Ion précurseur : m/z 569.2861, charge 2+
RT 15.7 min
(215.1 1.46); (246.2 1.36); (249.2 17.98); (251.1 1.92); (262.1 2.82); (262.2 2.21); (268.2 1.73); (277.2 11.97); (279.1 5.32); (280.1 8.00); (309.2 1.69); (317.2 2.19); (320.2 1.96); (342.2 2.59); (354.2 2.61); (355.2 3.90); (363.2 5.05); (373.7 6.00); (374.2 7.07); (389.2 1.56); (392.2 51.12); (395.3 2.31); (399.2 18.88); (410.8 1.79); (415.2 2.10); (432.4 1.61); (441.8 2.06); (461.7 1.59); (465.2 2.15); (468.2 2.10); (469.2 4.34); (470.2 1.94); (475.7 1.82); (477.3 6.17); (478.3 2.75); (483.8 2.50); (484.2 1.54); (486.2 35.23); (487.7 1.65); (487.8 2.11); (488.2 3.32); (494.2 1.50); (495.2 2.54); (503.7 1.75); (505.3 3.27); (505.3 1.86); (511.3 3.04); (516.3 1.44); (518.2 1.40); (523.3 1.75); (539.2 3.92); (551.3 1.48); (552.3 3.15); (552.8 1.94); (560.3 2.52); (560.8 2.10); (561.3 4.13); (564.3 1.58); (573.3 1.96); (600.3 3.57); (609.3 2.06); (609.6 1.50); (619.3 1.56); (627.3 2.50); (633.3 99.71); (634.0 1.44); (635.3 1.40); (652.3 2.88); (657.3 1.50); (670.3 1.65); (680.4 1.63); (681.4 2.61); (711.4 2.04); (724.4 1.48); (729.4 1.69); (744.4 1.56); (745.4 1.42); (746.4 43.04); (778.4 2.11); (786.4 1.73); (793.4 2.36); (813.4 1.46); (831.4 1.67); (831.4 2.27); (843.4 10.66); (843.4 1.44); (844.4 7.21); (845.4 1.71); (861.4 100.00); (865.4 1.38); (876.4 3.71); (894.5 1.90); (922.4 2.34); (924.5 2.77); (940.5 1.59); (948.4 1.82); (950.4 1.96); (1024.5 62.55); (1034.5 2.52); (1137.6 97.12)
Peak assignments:
262.1 → y2 +SR
399.2 → y3 +H
486.2 → y4 +S
633.3 → y5 +F
317.2 → y5 2+
746.4 → y6 +I
373.7 → y6 2+
861.4 → y7 +D
1024.5 → y8 +Y
277.2 → b2 +LY
392.2 → b3 +D
505.3 → b4 +I
652.3 → b5 +F
876.4 → b7 +SH
468.2 → y4-H2O
469.2 → y4-NH3
843.4 → y7-H2O
374.2 → b3-H2O
249.2 → a2
477.3 → a4
711.4 → a6
560.3 → parent-H2O 2+
Peptide call: LYDIFSHSR
Probability: 0.90
Alternatives: EM[Oxidation]DIKMINK (confidence 0.05)
Elemental formula: C52H76N14O15
Share of listed intensity explained: 65%
Bonds covered: 7 of 8
Precursor neutral mass: 1136.558 Da
Order not fixed by the main ion series: S8-R9

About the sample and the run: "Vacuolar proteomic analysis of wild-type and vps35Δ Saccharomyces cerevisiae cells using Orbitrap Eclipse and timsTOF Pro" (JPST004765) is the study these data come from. The sample was prepared from Saccharomyces cerevisiae. Sample details: strain: BY4741; material: isolated vacuoles; genotype: vps35 deletion; time: stationary phase. Peptides were produced with trypsin as the protease. MS2 resolution: low (0.5 m/z tolerance).